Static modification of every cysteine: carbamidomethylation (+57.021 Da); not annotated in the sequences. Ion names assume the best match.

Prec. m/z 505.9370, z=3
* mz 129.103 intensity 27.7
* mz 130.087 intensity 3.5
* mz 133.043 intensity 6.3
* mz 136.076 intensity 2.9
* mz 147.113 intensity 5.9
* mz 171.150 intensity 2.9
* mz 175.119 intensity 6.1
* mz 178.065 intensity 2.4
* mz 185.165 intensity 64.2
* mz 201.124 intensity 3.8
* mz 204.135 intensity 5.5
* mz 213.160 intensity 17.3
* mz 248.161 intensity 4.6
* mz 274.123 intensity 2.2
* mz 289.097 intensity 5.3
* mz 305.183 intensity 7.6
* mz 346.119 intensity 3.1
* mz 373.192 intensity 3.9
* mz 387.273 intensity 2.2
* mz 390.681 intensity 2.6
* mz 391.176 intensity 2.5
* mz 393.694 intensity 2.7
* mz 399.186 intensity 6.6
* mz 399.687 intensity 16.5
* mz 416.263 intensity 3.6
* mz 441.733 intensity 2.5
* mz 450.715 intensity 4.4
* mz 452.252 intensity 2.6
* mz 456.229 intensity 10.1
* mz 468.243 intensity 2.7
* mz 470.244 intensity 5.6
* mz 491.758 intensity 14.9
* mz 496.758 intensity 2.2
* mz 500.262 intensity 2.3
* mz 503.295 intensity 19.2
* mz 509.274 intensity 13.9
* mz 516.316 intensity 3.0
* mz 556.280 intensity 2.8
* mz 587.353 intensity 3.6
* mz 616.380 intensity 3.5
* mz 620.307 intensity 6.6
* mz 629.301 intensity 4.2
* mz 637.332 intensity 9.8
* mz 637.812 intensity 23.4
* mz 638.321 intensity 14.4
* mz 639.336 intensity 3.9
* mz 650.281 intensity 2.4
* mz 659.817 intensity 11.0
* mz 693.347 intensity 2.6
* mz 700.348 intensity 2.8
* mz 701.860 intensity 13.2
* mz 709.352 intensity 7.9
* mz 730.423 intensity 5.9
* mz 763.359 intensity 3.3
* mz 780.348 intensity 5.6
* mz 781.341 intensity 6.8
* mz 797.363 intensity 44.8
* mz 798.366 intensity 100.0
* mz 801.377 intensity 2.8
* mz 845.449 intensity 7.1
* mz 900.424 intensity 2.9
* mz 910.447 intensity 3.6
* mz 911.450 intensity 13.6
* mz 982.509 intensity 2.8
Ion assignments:
* 175.119 = y1
* 416.263 = y3
* 503.295 = y4
* 616.380 = y5
* 730.423 = y6
* 845.449 = y7
* 982.509 = y8
* 491.758 = y8++
* 556.280 = y9++
* 637.812 = y10++
* 701.860 = y11++
* 468.243 = y11+++
* 393.694 = b6++
* 900.424 = b7
* 450.715 = b7++
* 629.301 = y10-NH3++
* 693.347 = y11-NH3++
* 500.262 = parent-NH3+++
* 136.076 = Y immonium
First choice: LKYEHDNISLQR - very strong
Elemental formula: C66H106N20O21
Monoisotopic mass: 1514.7841 Da
Share of listed intensity explained: 21%
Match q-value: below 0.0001
Source protein: U3 small nucleolar RNA-associated protein 4 homolog (Utp4, A0A9J7FJ82)
Residues: 418-429
Organism: Cricetulus griseus
Looks chimeric with: VICQGFTGK, charge 2, m/z 505.26; its peaks: y1 147.113, y2 204.135, b2 213.160, y3 305.183, b3 373.192, y4 452.252, y5 509.274, y6 637.332, y7 797.363, y8 910.447

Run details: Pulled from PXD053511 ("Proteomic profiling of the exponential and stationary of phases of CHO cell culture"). The sample was obtained from Cricetulus griseus. Experimental condition: strain: CHO-K1GS (non-antibody producing); material: cell pellet; medium: CD FortiCHO with 4 mM L-glutamine; treatment: cycloheximide before harvest; dose: 100 µg/ml for 5 min; time: 96 h (exponential phase). The protease here was trypsin. Fragmentation was carried out by HCD, with Orbitrap Eclipse as the instrument.